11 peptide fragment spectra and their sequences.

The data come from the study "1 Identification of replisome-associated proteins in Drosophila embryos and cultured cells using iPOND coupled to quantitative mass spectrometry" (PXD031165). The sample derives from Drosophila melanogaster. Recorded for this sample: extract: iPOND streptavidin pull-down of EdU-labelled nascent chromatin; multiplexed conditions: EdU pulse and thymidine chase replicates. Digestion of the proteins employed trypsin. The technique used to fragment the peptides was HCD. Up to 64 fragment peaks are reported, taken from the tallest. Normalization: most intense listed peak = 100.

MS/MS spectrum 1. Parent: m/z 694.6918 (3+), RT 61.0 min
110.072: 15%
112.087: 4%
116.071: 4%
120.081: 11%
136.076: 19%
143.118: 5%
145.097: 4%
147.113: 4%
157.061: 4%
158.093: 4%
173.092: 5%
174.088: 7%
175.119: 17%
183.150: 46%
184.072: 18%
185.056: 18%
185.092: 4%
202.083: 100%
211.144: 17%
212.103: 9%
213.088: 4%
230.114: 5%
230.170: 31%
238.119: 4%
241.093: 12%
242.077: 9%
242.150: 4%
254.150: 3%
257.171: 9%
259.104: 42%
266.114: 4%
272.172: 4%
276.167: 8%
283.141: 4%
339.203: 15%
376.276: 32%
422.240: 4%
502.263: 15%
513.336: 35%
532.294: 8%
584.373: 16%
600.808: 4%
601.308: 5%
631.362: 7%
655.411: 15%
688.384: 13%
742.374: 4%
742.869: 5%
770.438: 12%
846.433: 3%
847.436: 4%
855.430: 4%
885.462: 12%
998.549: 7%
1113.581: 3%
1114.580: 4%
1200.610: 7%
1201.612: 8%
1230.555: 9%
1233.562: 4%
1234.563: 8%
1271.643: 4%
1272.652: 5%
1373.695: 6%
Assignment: NSGLPIQTASDLDDAAHK(tmt)
Probability: 0.99
PTMs: a TMT 6/10/11-plex tag on K18 | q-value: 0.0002 | Residues the ladder does not order: N1-S2, L4-T8
Labelled peaks: 110.072 [imm(H)]; 145.097 [internal-TA-CO]; 173.092 [internal-TA]; 174.088 [a2]; 183.150 [internal-LP-CO]; 184.072 [b2-H2O]; 185.056 [b2-NH3]; 202.083 [b2]; 211.144 [internal-LP]; 212.103 [internal-QT-H2O]; 230.114 [internal-QT]; 230.170 [cleaved tag]; 241.093 [b3-H2O]; 242.077 [b3-NH3]; 242.150 [internal-IQ]; 257.171 [y2^2]; 259.104 [b3]; 339.203 [internal-PIQ]; 376.276 [y1]; 513.336 [y2]; 584.373 [y3]; 600.808 [y9^2]; 601.308 [y9^2 iso1]; 655.411 [y4]; 770.438 [y5]; 847.436 [y14-NH3^2]; 885.462 [y6]; 998.549 [y7]; 1113.581 [y8]; 1114.580 [y8 iso1]; 1200.610 [y9]; 1201.612 [y9 iso1]; 1271.643 [y10]; 1272.652 [y10 iso1]

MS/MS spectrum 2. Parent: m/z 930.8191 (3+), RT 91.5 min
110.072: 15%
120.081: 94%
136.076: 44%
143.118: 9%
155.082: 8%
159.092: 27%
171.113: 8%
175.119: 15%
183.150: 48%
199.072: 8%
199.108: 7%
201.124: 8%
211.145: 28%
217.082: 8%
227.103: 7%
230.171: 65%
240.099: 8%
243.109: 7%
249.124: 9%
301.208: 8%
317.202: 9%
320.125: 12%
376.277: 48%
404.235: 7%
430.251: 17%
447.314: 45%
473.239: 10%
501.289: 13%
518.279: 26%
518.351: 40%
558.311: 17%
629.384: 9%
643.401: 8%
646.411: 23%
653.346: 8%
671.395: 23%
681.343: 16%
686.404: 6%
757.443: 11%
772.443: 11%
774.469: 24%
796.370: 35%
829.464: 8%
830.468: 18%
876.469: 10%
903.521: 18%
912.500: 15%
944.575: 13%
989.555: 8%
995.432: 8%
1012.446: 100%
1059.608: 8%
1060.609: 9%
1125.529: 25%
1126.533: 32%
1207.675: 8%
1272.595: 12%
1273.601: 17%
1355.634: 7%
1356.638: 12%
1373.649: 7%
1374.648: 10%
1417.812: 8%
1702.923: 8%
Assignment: (tmt)-SSNYDTDLFTPIFDGIQQAAK(tmt) isolated at M+1
Probability: 0.99
PTMs: a TMT 6/10/11-plex tag on the N-terminus and a TMT 6/10/11-plex tag on K21 | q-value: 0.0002 | Species: Drosophila melanogaster | Residues the ladder does not order: T6-D7, P11-F13, G15-I16
Labelled peaks: 120.081 [imm(F)]; 136.076 [imm(Y)]; 143.118 [internal-GI-CO]; 171.113 [internal-GI]; 183.150 [internal-PI-CO]; 199.072 [internal-DT-H2O]; 199.108 [internal-TP]; 211.145 [internal-PI]; 217.082 [internal-DT]; 230.171 [cleaved tag]; 249.124 [internal-FT]; 317.202 [b1]; 320.125 [internal-FDG]; 376.277 [y1]; 404.235 [b2]; 447.314 [y2]; 473.239 [internal-PIFD]; 518.279 [b3]; 518.351 [y3]; 629.384 [y4-NH3]; 646.411 [y4]; 653.346 [a4]; 681.343 [b4]; 757.443 [y5-NH3]; 774.469 [y5]; 796.370 [b5]; 944.575 [y7]; 1012.446 [b7]; 1059.608 [y8]; 1060.609 [y8 iso1]; 1125.529 [b8]; 1126.533 [b8 iso1]; 1272.595 [b9]; 1273.601 [b9 iso1]; 1355.634 [b10-H2O]; 1356.638 [b10-H2O iso1]; 1373.649 [b10]; 1374.648 [b10 iso1]

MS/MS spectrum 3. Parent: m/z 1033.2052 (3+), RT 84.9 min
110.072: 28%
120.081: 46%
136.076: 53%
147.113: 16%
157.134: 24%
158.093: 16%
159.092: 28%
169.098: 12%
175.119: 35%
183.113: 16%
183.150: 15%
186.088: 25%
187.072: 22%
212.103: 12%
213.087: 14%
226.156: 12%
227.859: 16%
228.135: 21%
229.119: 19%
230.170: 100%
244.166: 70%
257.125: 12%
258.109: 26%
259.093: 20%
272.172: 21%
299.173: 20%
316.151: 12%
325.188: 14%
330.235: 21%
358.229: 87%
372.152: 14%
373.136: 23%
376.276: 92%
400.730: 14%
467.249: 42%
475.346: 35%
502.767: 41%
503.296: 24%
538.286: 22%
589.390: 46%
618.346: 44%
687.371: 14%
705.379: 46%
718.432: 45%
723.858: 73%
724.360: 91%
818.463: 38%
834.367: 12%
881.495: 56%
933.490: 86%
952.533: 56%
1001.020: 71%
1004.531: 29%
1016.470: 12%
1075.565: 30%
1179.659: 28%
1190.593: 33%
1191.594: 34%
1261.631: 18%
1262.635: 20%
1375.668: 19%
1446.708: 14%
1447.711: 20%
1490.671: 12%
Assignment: (tmt)-QPYSLDAADANAIEEVNLAYENVK(tmt) isolated at M+2
Probability: 0.99
PTMs: a TMT 6/10/11-plex tag on the N-terminus and a TMT 6/10/11-plex tag on K24 | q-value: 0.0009 | Species: Drosophila melanogaster | Residues the ladder does not order: P2-Y3, I13-V16, N17-L18
Labelled peaks: 136.076 [imm(Y)]; 158.093 [internal-AN-CO]; 186.088 [internal-AN]; 187.072 [internal-DA]; 228.135 [internal-NL]; 229.119 [internal-LD]; 230.170 [cleaved tag]; 257.125 [internal-ANA]; 258.109 [internal-DAA]; 259.093 [internal-EE]; 299.173 [internal-NAI]; 316.151 [internal-SLD]; 330.235 [a1]; 358.229 [b1]; 372.152 [internal-ADAN]; 373.136 [internal-DAAD]; 376.276 [y1]; 475.346 [y2]; 589.390 [y3]; 618.346 [b3]; 687.371 [b4-H2O]; 705.379 [b4]; 718.432 [y4]; 818.463 [b5]; 881.495 [y5]; 933.490 [b6]; 952.533 [y6]; 1004.531 [b7]; 1075.565 [b8]; 1179.659 [y8]; 1190.593 [b9]; 1191.594 [b9 iso1]; 1261.631 [b10]; 1262.635 [b10 iso1]; 1375.668 [b11]; 1446.708 [b12]; 1447.711 [b12 iso1]

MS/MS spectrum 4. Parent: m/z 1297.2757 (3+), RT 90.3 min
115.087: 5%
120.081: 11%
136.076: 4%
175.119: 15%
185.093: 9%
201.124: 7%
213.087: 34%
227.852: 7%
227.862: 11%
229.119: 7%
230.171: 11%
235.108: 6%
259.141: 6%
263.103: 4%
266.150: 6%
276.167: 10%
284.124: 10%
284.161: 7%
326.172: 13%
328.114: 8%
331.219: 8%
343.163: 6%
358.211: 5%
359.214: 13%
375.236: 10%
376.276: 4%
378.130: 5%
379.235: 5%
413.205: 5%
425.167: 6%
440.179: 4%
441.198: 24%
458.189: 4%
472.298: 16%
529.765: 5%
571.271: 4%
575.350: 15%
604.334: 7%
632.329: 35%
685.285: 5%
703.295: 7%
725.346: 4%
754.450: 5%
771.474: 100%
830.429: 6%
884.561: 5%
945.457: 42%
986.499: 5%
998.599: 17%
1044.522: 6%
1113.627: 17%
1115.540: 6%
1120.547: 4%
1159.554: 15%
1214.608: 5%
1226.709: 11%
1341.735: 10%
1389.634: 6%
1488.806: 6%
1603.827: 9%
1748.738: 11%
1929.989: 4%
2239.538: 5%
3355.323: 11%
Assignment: (tmt)-ELC(cam)PTDVDTEEDDPDPDLDFDIDNIPVSIVTR isolated at M+1
Probability: 0.99
PTMs: a TMT 6/10/11-plex tag on the N-terminus and carbamidomethylation on C3 | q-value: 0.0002 | Residues the ladder does not order: P4-T5, T9-E10, E11-D13, P14-L18, P26-V27, S28-I29
Labelled peaks: 120.081 [imm(F)]; 175.119 [y1]; 185.093 [internal-DP-CO]; 201.124 [internal-SI]; 213.087 [internal-DP]; 229.119 [internal-DL]; 230.171 [cleaved tag]; 235.108 [internal-DF-CO]; 259.141 [y2-NH3]; 263.103 [internal-DF]; 266.150 [internal-PVS-H2O]; 276.167 [y2]; 284.161 [internal-PVS]; 326.172 [internal-PDL]; 328.114 [internal-DDP]; 331.219 [a1]; 343.163 [internal-IDN]; 358.211 [y3-NH3]; 359.214 [b1]; 375.236 [y3]; 378.130 [internal-DFD]; 413.205 [internal-PTDV]; 425.167 [internal-DPDP]; 441.198 [internal-DPDL]; 458.189 [internal-DIDN]; 472.298 [b2]; 575.350 [y5]; 604.334 [a3]; 632.329 [b3]; 703.295 [internal-PDLDFD]; 754.450 [y7-NH3]; 771.474 [y7]; 830.429 [b5]; 884.561 [y8]; 945.457 [b6]; 998.599 [y9]; 1044.522 [b7]; 1113.627 [y10]; 1159.554 [b8]; 1226.709 [y11]; 1341.735 [y12]; 1389.634 [b10]; 1488.806 [y13]; 1603.827 [y14]; 1748.738 [b13]

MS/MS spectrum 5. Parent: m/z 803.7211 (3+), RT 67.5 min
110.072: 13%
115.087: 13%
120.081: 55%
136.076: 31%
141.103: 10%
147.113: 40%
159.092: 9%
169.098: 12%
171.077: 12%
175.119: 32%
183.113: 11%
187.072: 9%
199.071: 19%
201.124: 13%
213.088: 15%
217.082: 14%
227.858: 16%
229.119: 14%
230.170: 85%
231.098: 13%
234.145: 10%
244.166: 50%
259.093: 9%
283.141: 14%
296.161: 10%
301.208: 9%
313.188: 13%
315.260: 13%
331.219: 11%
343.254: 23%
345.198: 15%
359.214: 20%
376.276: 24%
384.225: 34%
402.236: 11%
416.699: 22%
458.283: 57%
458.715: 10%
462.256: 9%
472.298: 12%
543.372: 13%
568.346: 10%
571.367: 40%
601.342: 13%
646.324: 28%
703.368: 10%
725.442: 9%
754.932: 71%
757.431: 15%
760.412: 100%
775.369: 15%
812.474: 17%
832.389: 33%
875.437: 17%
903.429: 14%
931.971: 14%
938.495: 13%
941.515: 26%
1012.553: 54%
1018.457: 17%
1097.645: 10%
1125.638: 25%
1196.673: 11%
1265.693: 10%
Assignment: (tmt)-DATEEGADTEALTDPGQFVGR isolated at M+1
Probability: 0.90
PTMs: a TMT 6/10/11-plex tag on the N-terminus | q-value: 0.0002 | Species: Drosophila melanogaster | Residues the ladder does not order: A2-E4, T9-T13, P15-G20
Labelled peaks: 120.081 [imm(F)]; 175.119 [y1]; 230.170 [cleaved tag]; 283.141 [internal-PGQ]; 345.198 [b1]; 646.324 [b4]; 760.412 [y7]; 775.369 [b5]; 832.389 [b6]; 875.437 [y8]; 903.429 [b7]; 1018.457 [b8]

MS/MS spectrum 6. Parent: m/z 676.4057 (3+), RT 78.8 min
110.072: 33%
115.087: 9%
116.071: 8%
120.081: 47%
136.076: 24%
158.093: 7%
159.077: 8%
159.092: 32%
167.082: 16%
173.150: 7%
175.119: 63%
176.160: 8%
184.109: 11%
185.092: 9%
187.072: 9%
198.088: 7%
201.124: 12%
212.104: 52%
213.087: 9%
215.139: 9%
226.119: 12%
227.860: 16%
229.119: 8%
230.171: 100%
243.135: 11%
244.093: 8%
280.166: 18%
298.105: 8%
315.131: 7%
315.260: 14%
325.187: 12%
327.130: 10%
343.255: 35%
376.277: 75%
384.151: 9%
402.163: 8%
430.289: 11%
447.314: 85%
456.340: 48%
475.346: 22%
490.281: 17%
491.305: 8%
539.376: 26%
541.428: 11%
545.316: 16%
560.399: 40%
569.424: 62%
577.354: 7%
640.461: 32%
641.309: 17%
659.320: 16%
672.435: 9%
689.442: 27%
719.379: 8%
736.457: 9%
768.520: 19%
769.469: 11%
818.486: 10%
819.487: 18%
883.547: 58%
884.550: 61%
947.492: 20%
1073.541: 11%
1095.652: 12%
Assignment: (tmt)-ILIAQDPNLEELAK(tmt) isolated at M+2
Probability: 0.99
PTMs: a TMT 6/10/11-plex tag on the N-terminus and a TMT 6/10/11-plex tag on K14 | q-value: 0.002 | Species: Drosophila melanogaster | Residues the ladder does not order: P7-L9
Labelled peaks: 230.171 [cleaved tag]; 315.131 [internal-AQD]; 315.260 [a1]; 325.187 [internal-PNL]; 327.130 [internal-DPN]; 343.255 [b1]; 376.277 [y1]; 430.289 [y2-NH3]; 447.314 [y2]; 456.340 [b2]; 541.428 [a3]; 560.399 [y3]; 569.424 [b3]; 640.461 [b4]; 689.442 [y4]; 768.520 [b5]; 818.486 [y5]; 819.487 [y5 iso1]; 883.547 [b6]; 884.550 [b6 iso1]

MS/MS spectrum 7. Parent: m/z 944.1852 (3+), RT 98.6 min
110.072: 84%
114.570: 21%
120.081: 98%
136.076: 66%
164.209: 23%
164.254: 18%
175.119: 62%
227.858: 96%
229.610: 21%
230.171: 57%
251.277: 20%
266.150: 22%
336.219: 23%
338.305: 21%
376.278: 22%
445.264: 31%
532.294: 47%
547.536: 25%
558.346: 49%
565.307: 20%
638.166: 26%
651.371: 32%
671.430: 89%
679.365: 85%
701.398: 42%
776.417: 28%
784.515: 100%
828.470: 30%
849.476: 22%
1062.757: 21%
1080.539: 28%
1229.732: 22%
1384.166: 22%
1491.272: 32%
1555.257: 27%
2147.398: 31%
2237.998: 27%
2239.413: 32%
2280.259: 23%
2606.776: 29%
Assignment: (tmt)-SQLILPFLDIELHTYDLGIENR isolated at M+2
Probability: 0.90
PTMs: a TMT 6/10/11-plex tag on the N-terminus | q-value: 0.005 | Residues the ladder does not order: S1-Q2, P6-H13, T14-D16, L17-G18, I19-N21
Labelled peaks: 110.072 [imm(H)]; 120.081 [imm(F)]; 136.076 [imm(Y)]; 175.119 [y1]; 230.171 [cleaved tag]; 266.150 [y4^2]; 445.264 [b2]; 558.346 [b3]; 671.430 [b4]; 701.398 [y6]; 784.515 [b5]; 1080.539 [y9]; 2280.259 [b18-H2O]

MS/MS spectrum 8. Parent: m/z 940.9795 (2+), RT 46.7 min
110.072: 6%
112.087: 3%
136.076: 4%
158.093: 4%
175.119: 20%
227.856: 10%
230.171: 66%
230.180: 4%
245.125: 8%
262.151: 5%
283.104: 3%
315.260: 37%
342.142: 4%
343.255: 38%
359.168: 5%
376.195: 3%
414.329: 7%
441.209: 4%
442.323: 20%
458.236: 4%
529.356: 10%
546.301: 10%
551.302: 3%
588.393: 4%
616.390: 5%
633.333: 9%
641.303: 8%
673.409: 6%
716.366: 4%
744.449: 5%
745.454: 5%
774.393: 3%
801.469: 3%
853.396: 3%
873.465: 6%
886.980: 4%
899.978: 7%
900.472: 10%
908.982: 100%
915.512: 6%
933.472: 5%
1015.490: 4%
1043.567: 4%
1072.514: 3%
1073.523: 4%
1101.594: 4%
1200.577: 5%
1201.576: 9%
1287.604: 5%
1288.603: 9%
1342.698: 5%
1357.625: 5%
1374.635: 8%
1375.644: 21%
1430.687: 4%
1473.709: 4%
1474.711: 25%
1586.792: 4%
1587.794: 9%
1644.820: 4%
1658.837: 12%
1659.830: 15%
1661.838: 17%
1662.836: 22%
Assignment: (tmt)-IVSSGAGNQGM(ox)SAVNSR isolated at M+1
Probability: 0.99
PTMs: a TMT 6/10/11-plex tag on the N-terminus and oxidation on M11 | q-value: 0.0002 | Species: Drosophila melanogaster | Residues the ladder does not order: G10-M11, A13-V14
Labelled peaks: 112.087 [imm(R-NH3)]; 158.093 [y1-NH3]; 175.119 [y1]; 230.171 [cleaved tag]; 245.125 [y2-NH3]; 262.151 [y2]; 315.260 [a1]; 343.255 [b1]; 359.168 [y3-NH3]; 376.195 [y3]; 414.329 [a2]; 442.323 [b2]; 458.236 [y4-NH3]; 529.356 [b3]; 546.301 [y5]; 588.393 [a4]; 616.390 [b4]; 633.333 [y6]; 673.409 [b5]; 716.366 [y7-CH4SO]; 744.449 [b6]; 745.454 [b6 iso1]; 801.469 [b7]; 915.512 [b8]; 1015.490 [y10-CH4SO]; 1043.567 [b9]; 1072.514 [y11-CH4SO]; 1073.523 [y11-CH4SO iso1]; 1200.577 [y13-CH4SO]; 1201.576 [y13-CH4SO iso1]; 1287.604 [y14-CH4SO]; 1288.603 [y14-CH4SO iso1]; 1374.635 [y15-CH4SO]; 1375.644 [y15-CH4SO iso1]; 1473.709 [y16-CH4SO]; 1474.711 [y16-CH4SO iso1]

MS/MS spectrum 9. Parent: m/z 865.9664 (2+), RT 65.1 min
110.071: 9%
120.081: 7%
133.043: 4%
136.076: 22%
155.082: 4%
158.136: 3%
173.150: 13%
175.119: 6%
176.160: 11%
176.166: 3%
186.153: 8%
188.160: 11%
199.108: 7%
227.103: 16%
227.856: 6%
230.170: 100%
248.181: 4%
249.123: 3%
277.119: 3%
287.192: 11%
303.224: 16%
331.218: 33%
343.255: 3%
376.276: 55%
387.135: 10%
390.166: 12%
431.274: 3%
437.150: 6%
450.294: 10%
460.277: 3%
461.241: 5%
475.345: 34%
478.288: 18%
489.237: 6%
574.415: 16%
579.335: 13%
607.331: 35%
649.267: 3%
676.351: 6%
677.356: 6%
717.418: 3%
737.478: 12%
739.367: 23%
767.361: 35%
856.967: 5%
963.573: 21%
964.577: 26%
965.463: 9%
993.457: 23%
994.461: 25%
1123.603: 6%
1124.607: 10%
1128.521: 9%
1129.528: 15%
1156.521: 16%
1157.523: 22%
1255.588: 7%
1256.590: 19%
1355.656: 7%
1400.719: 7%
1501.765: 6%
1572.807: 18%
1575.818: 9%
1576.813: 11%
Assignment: (tmt)-TFEC(cam)PEYVVK(tmt) isolated at M+1
Probability: 0.99
PTMs: a TMT 6/10/11-plex tag on the N-terminus, carbamidomethylation on C4 and a TMT 6/10/11-plex tag on K10 | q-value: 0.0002 | Species: Drosophila melanogaster | Residues the ladder does not order: P5-E6
Labelled peaks: 120.081 [imm(F)]; 133.043 [imm(C(cam))]; 136.076 [imm(Y)]; 199.108 [internal-PE-CO]; 227.103 [internal-PE]; 230.170 [cleaved tag]; 249.123 [internal-FE-CO]; 277.119 [internal-FE]; 303.224 [a1]; 331.218 [b1]; 376.276 [y1]; 387.135 [internal-EC(cam)P]; 390.166 [internal-PEY]; 437.150 [internal-FEC(cam)]; 450.294 [a2]; 460.277 [b2-H2O]; 475.345 [y2]; 478.288 [b2]; 489.237 [internal-PEYV]; 574.415 [y3]; 579.335 [a3]; 607.331 [b3]; 737.478 [y4]; 739.367 [a4]; 767.361 [b4]; 963.573 [y6]; 964.577 [y6 iso1]; 965.463 [a6]; 993.457 [b6]; 994.461 [b6 iso1]; 1123.603 [y7]; 1124.607 [y7 iso1]; 1128.521 [a7]; 1129.528 [a7 iso1]; 1156.521 [b7]; 1157.523 [b7 iso1]; 1255.588 [b8]; 1256.590 [b8 iso1]

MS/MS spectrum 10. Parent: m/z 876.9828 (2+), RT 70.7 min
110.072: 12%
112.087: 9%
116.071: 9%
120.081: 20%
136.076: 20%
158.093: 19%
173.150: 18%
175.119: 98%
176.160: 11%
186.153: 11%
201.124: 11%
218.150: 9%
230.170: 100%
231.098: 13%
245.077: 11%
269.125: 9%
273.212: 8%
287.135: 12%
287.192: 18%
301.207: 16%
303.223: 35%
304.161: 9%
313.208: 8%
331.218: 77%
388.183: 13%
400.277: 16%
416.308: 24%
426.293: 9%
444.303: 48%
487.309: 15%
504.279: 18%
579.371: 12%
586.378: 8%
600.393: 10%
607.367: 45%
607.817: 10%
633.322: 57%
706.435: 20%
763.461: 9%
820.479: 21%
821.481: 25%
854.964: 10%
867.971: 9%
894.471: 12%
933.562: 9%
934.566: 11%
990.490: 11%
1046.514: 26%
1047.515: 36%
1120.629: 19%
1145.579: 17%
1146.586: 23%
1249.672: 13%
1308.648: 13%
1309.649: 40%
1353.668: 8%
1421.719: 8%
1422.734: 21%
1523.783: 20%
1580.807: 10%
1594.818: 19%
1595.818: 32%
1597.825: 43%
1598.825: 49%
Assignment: (tmt)-TIYVGGLADEVTER isolated at M+1
Probability: 0.90
PTMs: a TMT 6/10/11-plex tag on the N-terminus | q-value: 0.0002 | Species: Drosophila melanogaster | Residues the ladder does not order: A8-D9, V11-T12
Labelled peaks: 112.087 [imm(R-NH3)]; 136.076 [imm(Y)]; 158.093 [y1-NH3]; 175.119 [y1]; 201.124 [internal-VT]; 230.170 [cleaved tag]; 231.098 [internal-TE]; 245.077 [internal-DE]; 287.135 [y2-NH3]; 303.223 [a1]; 304.161 [y2]; 331.218 [b1]; 388.183 [y3-NH3]; 416.308 [a2]; 426.293 [b2-H2O]; 444.303 [b2]; 504.279 [y4]; 579.371 [a3]; 607.367 [b3]; 633.322 [y5]; 706.435 [b4]; 763.461 [b5]; 820.479 [b6]; 821.481 [b6 iso1]; 933.562 [b7]; 934.566 [b7 iso1]; 1046.514 [y10]; 1047.515 [y10 iso1]; 1145.579 [y11]; 1146.586 [y11 iso1]; 1308.648 [y12]; 1309.649 [y12 iso1]; 1421.719 [y13]; 1422.734 [y13 iso1]

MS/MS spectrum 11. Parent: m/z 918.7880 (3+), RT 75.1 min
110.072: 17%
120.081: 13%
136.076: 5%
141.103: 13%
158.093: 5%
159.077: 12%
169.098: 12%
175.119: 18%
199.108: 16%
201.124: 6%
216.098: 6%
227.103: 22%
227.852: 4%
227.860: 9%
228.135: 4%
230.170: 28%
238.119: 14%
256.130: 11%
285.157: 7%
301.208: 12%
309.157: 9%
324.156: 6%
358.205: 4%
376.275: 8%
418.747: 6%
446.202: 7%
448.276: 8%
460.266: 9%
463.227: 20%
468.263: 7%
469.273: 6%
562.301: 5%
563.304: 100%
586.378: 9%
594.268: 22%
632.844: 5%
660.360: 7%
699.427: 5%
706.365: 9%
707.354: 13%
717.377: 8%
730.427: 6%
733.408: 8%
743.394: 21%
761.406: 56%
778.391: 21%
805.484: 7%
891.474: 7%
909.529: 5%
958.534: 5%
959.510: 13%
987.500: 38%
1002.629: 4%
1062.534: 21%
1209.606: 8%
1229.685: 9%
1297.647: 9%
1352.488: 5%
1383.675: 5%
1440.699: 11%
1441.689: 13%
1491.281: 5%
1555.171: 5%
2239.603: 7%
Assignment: (tmt)-AFDPTPEPASAGSSFGNLALMSNSR isolated at M+1
Probability: 0.99
PTMs: a TMT 6/10/11-plex tag on the N-terminus | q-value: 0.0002 | Species: Drosophila melanogaster | Residues the ladder does not order: P6-E7, P8-A11, G16-N17, S22-S24
Labelled peaks: 120.081 [imm(F)]; 141.103 [internal-PA-CO]; 158.093 [y1-NH3]; 159.077 [internal-AS]; 169.098 [internal-PA]; 175.119 [y1]; 199.108 [internal-PT]; 216.098 [internal-SAG]; 227.103 [internal-PE]; 228.135 [internal-NL]; 230.170 [cleaved tag]; 238.119 [internal-PAS-H2O]; 256.130 [internal-PAS]; 285.157 [internal-GNL]; 301.208 [b1]; 324.156 [internal-PEP]; 446.202 [y4-NH3]; 448.276 [b2]; 463.227 [y4]; 563.304 [b3]; 594.268 [y5]; 660.360 [b4]; 707.354 [y6]; 733.408 [a5]; 743.394 [b5-H2O]; 761.406 [b5]; 778.391 [y7]; 891.474 [y8]; 959.510 [a7]; 987.500 [b7]; 1062.534 [y10]; 1209.606 [y11]; 1383.675 [y13]; 1440.699 [y14]